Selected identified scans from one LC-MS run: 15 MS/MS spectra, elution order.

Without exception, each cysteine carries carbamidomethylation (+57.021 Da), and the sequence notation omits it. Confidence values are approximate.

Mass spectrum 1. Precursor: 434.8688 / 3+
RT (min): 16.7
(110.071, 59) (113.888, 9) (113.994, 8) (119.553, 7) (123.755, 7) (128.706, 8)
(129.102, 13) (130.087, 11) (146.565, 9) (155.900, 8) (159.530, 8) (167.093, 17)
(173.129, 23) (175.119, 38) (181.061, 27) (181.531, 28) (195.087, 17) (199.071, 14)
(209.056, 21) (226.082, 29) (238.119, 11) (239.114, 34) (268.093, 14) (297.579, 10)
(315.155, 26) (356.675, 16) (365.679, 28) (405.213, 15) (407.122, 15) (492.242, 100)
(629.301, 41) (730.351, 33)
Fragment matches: 175.119 y1 | 405.213 y3 | 492.242 y4 | 629.301 y5 | 315.155 y5²⁺ | 730.351 y6 | 365.679 y6²⁺ | 356.675 y6-H2O²⁺ | 226.082 b2-H2O | 239.114 internal TH | 110.071 immonium H
Peptide call: ENESLTHSTER
Confidence: confident, 99%
Calculated mass: 1301.5848 Da
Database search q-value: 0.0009
Measured neutral mass: 1301.585 Da

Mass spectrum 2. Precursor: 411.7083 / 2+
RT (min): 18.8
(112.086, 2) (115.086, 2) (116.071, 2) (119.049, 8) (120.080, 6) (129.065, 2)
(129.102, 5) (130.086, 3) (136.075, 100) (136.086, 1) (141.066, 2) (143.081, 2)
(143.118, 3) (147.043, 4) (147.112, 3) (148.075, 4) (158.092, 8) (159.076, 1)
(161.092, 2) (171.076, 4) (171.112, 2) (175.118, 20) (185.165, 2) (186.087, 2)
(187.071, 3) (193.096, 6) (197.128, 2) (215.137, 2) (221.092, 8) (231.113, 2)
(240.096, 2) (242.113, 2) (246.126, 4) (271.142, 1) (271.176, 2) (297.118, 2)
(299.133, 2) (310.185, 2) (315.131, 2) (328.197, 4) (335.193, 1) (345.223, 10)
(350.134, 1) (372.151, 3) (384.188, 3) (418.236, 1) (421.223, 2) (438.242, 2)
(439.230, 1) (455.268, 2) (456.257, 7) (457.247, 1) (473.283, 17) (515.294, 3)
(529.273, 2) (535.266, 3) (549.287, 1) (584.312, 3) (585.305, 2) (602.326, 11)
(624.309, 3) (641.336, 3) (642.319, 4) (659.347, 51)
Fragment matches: 175.118 y1 | 345.223 y3 | 473.283 y4 | 602.326 y5 | 659.347 y6 | 221.092 b2 | 350.134 b3 | 158.092 y1-NH3 | 271.176 y2-NH3 | 328.197 y3-NH3 | 455.268 y4-H2O | 456.257 y4-NH3 | 584.312 y5-H2O | 641.336 y6-H2O | 642.319 y6-NH3 | 193.096 a2 | 143.118 internal GL-CO | 159.076 internal GE-CO | 171.112 internal GL | 186.087 internal QG | 187.071 internal GE | 297.118 internal GEQ-H2O | 315.131 internal GEQ | 372.151 internal GEQG | 112.086 immonium R-NH3 | 136.075 immonium Y
Peptide call: YGEQGLR
Confidence: confident, 99%
Calculated mass: 821.4032 Da
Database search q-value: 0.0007
Measured neutral mass: 821.402 Da

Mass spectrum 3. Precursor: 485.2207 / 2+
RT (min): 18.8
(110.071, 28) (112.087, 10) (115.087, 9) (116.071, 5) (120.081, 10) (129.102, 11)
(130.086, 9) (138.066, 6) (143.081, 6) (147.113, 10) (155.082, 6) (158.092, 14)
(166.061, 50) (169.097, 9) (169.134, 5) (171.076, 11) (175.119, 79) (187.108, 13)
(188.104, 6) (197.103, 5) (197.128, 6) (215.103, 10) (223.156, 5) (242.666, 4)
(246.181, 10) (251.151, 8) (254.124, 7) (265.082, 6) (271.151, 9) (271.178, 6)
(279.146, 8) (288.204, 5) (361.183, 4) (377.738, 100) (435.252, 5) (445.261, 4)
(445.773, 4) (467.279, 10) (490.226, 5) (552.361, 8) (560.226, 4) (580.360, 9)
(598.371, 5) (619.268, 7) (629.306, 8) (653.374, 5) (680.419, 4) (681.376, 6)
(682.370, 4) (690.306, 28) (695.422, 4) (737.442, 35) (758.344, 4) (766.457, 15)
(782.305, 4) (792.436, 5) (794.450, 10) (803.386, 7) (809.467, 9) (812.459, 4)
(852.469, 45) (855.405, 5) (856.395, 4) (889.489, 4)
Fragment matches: 147.113 y1 | 246.181 y2 | 758.344 y6 | 855.405 y7 | 129.102 y1-H2O | 130.086 y1-NH3 | 490.226 y4-H2O
Peptide call: NPSYM(+15.99)DVK
Confidence: fairly confident, 90%
Calculated mass: 968.4273 Da
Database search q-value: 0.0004
Measured neutral mass: 968.427 Da

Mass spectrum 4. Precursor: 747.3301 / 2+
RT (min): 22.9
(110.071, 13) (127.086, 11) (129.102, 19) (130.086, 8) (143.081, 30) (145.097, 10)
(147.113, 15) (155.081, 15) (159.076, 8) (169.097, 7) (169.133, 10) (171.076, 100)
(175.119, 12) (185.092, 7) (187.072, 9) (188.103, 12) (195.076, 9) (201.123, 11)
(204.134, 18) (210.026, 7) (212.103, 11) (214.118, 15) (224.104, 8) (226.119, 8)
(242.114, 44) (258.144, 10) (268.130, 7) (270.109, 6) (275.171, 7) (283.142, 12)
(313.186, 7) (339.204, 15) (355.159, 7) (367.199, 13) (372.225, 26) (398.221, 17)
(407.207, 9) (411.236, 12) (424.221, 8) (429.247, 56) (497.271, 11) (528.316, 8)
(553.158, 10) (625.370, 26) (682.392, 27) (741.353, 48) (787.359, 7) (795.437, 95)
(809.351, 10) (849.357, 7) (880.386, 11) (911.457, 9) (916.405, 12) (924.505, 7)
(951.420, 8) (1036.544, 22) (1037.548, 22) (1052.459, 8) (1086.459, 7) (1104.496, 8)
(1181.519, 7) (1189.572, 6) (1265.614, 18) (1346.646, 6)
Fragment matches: 175.119 y1 | 407.207 y3 | 809.351 y7 | 880.386 y8 | 951.420 y9 | 1052.459 y10 | 1181.519 y11 | 212.103 b2 | 195.076 b2-NH3
Peptide call: NPTETAASAEDMTR
Confidence: fairly confident, 90%
Calculated mass: 1492.6464 Da
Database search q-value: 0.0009
Measured neutral mass: 1492.646 Da

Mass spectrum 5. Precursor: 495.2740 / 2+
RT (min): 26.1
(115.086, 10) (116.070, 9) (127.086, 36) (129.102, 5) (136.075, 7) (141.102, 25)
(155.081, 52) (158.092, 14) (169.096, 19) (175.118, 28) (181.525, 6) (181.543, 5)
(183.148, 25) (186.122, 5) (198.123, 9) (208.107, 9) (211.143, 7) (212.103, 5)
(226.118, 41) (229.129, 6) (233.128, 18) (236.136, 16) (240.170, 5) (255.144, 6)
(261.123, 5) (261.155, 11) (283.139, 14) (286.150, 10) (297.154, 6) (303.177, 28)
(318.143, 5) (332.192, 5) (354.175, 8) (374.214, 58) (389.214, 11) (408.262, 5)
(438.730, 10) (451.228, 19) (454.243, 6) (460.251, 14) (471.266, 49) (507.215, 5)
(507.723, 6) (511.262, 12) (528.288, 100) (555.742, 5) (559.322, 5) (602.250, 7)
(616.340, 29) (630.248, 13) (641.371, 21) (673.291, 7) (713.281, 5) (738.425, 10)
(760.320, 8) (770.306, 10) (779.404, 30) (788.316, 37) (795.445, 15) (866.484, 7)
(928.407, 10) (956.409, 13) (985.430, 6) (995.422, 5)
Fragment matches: 261.155 y3 | 332.192 y4 | 389.214 y5 | 460.251 y6 | 559.322 y7 | 616.340 y8 | 779.404 y9 | 438.730 y10²⁺ | 211.143 b2 | 129.102 y1-H2O | 186.122 y2-H2O | 183.148 a2 | 318.143 internal PYG | 136.075 immonium Y
Peptide call: LPYGVAGAGGK
Confidence: confident, 99%
Calculated mass: 988.5342 Da
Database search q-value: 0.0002
Measured neutral mass: 988.533 Da

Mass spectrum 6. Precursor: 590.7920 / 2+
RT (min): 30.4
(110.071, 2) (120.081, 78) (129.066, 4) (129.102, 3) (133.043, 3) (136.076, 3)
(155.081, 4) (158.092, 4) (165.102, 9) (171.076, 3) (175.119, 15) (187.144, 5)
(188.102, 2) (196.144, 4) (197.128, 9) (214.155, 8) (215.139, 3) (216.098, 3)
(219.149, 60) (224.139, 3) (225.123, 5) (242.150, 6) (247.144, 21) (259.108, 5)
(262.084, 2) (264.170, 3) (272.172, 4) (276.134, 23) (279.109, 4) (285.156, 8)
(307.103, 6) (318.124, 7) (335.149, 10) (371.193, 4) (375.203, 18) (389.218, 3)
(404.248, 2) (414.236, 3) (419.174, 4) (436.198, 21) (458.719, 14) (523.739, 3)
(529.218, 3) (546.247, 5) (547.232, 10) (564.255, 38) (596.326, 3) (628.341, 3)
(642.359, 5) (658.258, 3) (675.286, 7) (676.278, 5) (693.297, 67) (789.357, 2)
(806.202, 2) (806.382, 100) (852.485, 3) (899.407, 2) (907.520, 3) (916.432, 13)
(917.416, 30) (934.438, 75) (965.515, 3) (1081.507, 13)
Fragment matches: 175.119 y1 | 335.149 y2 | 436.198 y3 | 564.255 y4 | 693.297 y5 | 806.382 y6 | 934.438 y7 | 1081.507 y8 | 247.144 b2 | 375.203 b3 | 158.092 y1-NH3 | 318.124 y2-NH3 | 419.174 y3-NH3 | 546.247 y4-H2O | 547.232 y4-NH3 | 675.286 y5-H2O | 789.357 y6-NH3 | 916.432 y7-H2O | 917.416 y7-NH3 | 458.719 y7-H2O²⁺ | 219.149 a2 | 214.155 internal QL-CO | 242.150 internal QL | 262.084 internal TC | 276.134 internal FQ | 371.193 internal QLE | 389.218 internal FQL | 120.081 immonium F | 133.043 immonium C(cam)
Peptide call: VFQLEQTCR
Confidence: confident, 99%
Calculated mass: 1179.5706 Da
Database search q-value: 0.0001
Measured neutral mass: 1179.569 Da

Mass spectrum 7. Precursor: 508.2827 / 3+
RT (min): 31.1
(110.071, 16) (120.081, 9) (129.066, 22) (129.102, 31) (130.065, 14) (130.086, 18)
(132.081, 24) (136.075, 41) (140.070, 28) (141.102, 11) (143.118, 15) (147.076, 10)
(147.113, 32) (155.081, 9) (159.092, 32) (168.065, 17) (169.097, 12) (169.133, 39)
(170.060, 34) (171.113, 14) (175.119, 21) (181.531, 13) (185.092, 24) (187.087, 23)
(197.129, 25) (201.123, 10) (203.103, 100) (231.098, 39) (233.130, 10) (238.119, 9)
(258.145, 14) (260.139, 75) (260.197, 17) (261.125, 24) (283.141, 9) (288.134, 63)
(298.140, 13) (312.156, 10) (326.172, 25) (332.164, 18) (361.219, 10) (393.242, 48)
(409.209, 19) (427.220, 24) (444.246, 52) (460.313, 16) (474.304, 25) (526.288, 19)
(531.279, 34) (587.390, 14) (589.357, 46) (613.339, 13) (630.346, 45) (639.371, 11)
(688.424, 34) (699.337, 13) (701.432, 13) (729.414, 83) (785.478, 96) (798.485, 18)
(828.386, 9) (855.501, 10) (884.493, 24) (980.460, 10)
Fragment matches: 175.119 y1 | 613.339 y5 | 884.493 y8 | 171.113 b2 | 258.145 b3 | 143.118 a2 | 110.071 immonium H
Peptide call: VASPANVGTLHTLSR
Confidence: fairly confident, 90%
Calculated mass: 1521.8263 Da
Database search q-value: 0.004
Measured neutral mass: 1521.826 Da
Likely co-fragmented peptide: CGPNILVSR, charge 2, m/z 508.27; its peaks: 361.219 y3 | 474.304 y4 | 587.390 y5 | 701.432 y6 | 798.485 y7 | 855.501 y8

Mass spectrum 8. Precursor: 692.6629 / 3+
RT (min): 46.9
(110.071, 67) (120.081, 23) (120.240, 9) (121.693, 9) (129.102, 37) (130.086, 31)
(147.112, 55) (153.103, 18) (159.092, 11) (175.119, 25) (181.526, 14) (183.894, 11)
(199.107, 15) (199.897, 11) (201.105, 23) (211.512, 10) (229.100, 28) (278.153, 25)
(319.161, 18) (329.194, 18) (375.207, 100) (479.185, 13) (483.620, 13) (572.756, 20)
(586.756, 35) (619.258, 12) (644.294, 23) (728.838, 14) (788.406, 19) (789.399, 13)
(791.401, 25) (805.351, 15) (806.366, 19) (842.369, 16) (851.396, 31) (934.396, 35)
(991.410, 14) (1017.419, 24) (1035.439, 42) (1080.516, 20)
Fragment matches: 147.112 y1 | 278.153 y2 | 375.207 y3 | 791.401 y7 | 805.351 b7 | 934.396 b8 | 1035.439 b9 | 586.756 b10²⁺ | 851.396 b15²⁺ | 129.102 y1-H2O | 130.086 y1-NH3 | 1017.419 b9-H2O | 201.105 internal PM-CO | 229.100 internal PM | 110.071 immonium H | 120.081 immonium F
Peptide call: GDREAFEETHLTSLDPMK
Confidence: fairly confident, 90%
Calculated mass: 2074.9630 Da
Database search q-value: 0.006
Measured neutral mass: 2074.967 Da

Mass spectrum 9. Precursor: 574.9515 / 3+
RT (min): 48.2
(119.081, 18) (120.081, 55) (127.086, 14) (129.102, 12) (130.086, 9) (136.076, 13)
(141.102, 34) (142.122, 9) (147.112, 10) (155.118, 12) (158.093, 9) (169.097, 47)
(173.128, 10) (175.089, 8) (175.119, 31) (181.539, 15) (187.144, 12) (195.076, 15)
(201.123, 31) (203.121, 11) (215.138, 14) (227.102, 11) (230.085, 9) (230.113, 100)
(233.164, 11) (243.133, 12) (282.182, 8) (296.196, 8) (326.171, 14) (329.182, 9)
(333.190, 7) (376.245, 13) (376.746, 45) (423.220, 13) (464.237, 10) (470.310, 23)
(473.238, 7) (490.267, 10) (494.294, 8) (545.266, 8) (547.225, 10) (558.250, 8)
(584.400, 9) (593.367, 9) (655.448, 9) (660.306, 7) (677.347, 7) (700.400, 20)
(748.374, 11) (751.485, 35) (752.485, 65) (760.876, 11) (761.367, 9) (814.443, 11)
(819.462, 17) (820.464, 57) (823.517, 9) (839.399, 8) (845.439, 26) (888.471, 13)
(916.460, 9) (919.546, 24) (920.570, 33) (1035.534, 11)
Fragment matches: 147.112 y1 | 464.237 y4 | 677.347 y6 | 748.374 y7 | 845.439 y8 | 423.220 y8²⁺ | 916.460 y9 | 547.225 b5 | 660.306 b6 | 129.102 y1-H2O | 130.086 y1-NH3 | 120.081 immonium F
Peptide call: LGESCIFAPANVTSEK
Confidence: fairly confident, 90%
Calculated mass: 1721.8294 Da
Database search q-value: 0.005
Measured neutral mass: 1721.833 Da
Likely co-fragmented peptide: TQVPEVFLSK, charge 2, m/z 574.32; its peaks: 230.113 b2 | 329.182 b3 | 494.294 y4 | 593.367 y5 | 819.462 y7

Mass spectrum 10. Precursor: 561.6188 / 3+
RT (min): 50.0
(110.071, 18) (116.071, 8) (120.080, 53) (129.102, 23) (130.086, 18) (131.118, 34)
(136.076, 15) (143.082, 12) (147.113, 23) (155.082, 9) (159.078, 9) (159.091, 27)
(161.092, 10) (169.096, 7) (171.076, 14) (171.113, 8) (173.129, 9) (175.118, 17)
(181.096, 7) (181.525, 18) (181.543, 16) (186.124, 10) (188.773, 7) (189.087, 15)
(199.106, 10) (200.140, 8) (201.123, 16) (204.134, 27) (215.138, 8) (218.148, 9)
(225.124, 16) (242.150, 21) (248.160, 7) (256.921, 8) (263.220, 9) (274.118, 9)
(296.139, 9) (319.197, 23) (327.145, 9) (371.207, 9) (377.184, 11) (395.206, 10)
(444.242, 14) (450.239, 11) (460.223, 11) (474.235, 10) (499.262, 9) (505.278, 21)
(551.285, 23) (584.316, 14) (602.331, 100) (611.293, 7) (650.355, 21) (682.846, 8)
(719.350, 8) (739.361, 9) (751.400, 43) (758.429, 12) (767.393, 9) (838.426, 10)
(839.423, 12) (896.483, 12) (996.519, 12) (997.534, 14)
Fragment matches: 147.113 y1 | 218.148 y2 | 319.197 y3 | 450.239 y4 | 551.285 y5 | 650.355 y6 | 751.400 y7 | 189.087 b2 | 129.102 y1-H2O | 130.086 y1-NH3 | 200.140 y2-H2O | 201.123 y2-NH3 | 739.361 y15-NH3²⁺ | 171.076 b2-H2O | 161.092 a2 | 120.080 immonium F
Peptide call: STGGAPTFNVTVTMTAK
Confidence: confident, 99%
Calculated mass: 1681.8345 Da
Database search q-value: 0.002
Measured neutral mass: 1681.835 Da

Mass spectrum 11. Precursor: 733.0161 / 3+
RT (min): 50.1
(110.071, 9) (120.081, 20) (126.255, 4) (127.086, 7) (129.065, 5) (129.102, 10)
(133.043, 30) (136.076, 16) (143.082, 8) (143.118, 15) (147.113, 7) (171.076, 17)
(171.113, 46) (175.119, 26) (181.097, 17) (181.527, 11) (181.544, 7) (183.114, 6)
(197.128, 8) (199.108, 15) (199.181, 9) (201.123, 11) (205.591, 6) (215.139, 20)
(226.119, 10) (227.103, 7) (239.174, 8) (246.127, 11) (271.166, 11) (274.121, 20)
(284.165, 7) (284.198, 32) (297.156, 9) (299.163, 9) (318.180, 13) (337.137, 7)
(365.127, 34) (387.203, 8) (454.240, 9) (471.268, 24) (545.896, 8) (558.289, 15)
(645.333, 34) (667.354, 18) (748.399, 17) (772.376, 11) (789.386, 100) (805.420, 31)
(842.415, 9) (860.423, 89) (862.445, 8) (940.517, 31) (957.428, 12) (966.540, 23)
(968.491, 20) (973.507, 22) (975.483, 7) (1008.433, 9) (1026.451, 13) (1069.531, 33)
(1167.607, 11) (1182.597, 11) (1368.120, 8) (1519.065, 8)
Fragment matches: 175.119 y1 | 471.268 y4 | 645.333 y6 | 789.386 y8 | 860.423 y9 | 973.507 y10 | 365.127 b3 | 454.240 y4-NH3 | 842.415 y9-H2O | 1008.433 b9-H2O | 337.137 a3 | 297.156 internal PAQ | 120.081 immonium F | 133.043 immonium C(cam)
Peptide call: FGCISTLSCPTLAGSSSPAQR
Confidence: fairly confident, 90%
Calculated mass: 2196.0303 Da
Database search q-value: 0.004
Measured neutral mass: 2196.026 Da
Likely co-fragmented peptide: AVLITYGPYAVNGK, charge 2, m/z 733.41; its peaks: 147.113 y1 | 171.113 b2 | 284.198 b3 | 318.180 y3 | 748.399 y7 | 805.420 y8 | 968.491 y9 | 1069.531 y10

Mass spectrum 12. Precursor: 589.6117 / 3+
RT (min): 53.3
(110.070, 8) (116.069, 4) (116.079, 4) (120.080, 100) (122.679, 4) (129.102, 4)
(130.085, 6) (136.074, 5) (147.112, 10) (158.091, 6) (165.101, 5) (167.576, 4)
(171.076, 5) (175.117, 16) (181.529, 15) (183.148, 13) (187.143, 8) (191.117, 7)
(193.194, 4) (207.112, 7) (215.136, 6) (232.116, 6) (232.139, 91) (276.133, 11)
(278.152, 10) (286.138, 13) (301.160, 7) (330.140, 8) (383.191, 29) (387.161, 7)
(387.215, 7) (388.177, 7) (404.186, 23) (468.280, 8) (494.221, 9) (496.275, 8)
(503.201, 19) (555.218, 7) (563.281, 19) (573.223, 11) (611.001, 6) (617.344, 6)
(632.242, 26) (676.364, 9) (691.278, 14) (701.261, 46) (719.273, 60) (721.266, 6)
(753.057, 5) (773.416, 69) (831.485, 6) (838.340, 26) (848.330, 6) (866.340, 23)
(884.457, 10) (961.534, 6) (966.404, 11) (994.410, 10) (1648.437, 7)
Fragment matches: 147.112 y1 | 278.152 y2 | 563.281 y5 | 676.364 y6 | 773.416 y7 | 387.215 y7²⁺ | 388.177 b3 | 503.201 b4 | 632.242 b5 | 719.273 b6 | 866.340 b7 | 994.410 b8 | 129.102 y1-H2O | 130.085 y1-NH3 | 884.457 y8-NH3 | 701.261 b6-H2O | 848.330 b7-H2O | 691.278 a6 | 966.404 a8 | 276.133 internal FQ | 286.138 internal LGD | 383.191 internal PLGD | 496.275 internal PLGDI | 120.080 immonium F
Peptide call: RACDESFQPLGDIMK
Confidence: confident, 99%
Calculated mass: 1765.8127 Da
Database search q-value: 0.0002
Measured neutral mass: 1765.813 Da

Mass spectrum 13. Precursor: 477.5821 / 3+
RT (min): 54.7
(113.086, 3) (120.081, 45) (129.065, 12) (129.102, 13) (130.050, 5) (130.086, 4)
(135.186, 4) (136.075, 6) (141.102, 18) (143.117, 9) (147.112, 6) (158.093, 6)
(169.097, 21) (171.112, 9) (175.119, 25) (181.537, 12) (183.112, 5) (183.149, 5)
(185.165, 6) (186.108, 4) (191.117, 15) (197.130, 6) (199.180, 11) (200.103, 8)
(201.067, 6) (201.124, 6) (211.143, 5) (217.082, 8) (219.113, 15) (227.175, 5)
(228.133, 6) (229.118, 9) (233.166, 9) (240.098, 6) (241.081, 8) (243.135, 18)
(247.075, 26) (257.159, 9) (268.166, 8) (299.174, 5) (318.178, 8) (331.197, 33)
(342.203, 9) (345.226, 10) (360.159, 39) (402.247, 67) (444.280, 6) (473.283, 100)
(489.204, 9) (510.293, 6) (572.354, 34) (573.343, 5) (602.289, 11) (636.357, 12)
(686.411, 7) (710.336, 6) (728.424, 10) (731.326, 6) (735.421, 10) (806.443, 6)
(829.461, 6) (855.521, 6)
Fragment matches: 175.119 y1 | 345.226 y3 | 402.247 y4 | 473.283 y5 | 572.354 y6 | 829.461 y8 | 247.075 b2 | 360.159 b3 | 602.289 b5 | 731.326 b6 | 158.093 y1-NH3 | 257.159 y2-NH3 | 129.065 internal AG | 143.117 internal VA-CO | 171.112 internal VA | 199.180 internal LL-CO | 200.103 internal AGA | 201.124 internal DL-CO | 227.175 internal LL | 228.133 internal QV | 229.118 internal DL | 243.135 internal LE | 299.174 internal QVA | 342.203 internal DLL
Peptide call: MDLLEEQVAGAVR
Confidence: confident, 99%
Calculated mass: 1429.7235 Da
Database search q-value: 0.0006
Measured neutral mass: 1429.724 Da

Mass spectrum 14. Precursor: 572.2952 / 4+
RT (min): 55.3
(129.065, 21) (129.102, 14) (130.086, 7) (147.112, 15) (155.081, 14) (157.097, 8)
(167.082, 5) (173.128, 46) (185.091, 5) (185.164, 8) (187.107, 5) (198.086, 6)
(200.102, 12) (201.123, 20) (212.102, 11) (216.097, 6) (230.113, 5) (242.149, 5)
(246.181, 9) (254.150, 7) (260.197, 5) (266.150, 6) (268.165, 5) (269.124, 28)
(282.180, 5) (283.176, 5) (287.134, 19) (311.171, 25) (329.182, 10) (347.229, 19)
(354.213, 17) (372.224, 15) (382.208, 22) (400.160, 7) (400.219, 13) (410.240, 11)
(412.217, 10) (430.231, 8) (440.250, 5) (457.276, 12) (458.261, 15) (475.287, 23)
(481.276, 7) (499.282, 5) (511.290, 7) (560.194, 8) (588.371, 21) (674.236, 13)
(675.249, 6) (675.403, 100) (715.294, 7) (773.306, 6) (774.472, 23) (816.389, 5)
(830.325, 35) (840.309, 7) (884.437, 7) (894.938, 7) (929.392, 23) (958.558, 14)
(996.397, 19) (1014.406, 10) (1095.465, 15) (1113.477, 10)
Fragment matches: 147.112 y1 | 246.181 y2 | 347.229 y3 | 475.287 y4 | 588.371 y5 | 675.403 y6 | 774.472 y7 | 958.558 y9 | 816.389 y14²⁺ | 129.065 b2 | 200.102 b3 | 287.134 b4 | 400.219 b5 | 499.282 b6 | 129.102 y1-H2O | 130.086 y1-NH3 | 457.276 y4-H2O | 458.261 y4-NH3 | 269.124 b4-H2O | 382.208 b5-H2O | 481.276 b6-H2O | 372.224 a5 | 157.097 internal VG | 167.082 internal PS-H2O | 173.128 internal SI-CO | 185.091 internal PS | 187.107 internal SV | 198.086 internal GAS-H2O | 201.123 internal SI | 212.102 internal QT-H2O | 216.097 internal GAS | 230.113 internal QT | 242.149 internal LQ | 311.171 internal SLQ-H2O | 329.182 internal SLQ | 400.160 internal HFD | 430.231 internal SLQT | 560.194 internal CHFD
Peptide call: AGASIVGVNCHFDPSVSLQTVK
Confidence: confident, 99%
Calculated mass: 2285.1474 Da
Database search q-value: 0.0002
Measured neutral mass: 2285.152 Da

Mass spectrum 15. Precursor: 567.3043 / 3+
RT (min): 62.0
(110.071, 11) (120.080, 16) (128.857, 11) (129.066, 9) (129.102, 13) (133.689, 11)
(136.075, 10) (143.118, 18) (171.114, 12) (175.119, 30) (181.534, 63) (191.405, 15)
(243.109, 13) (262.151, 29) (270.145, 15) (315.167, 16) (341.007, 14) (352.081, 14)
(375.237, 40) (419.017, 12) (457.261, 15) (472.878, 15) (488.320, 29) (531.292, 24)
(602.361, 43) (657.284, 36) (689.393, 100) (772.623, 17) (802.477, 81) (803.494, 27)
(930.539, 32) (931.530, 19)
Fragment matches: 175.119 y1 | 262.151 y2 | 375.237 y3 | 488.320 y4 | 602.361 y5 | 689.393 y6 | 802.477 y7 | 930.539 y8 | 171.114 b2 | 657.284 b6 | 457.261 y8-NH3²⁺ | 143.118 a2 | 243.109 internal NQ | 315.167 internal LSN
Peptide call: VADNQELQLSNLLSR
Confidence: confident, 99%
Calculated mass: 1698.8901 Da
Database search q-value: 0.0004
Measured neutral mass: 1698.891 Da

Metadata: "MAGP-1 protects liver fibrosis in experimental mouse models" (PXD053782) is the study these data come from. The specimen is from Mus musculus. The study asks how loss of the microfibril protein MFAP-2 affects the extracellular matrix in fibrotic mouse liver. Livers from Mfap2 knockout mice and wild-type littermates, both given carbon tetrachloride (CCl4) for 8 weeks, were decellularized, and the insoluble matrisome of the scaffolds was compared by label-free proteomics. The peptides come from proteins digested with trypsin. The peptide ions were fragmented by HCD; the mass spectrometer was LTQ Orbitrap Elite.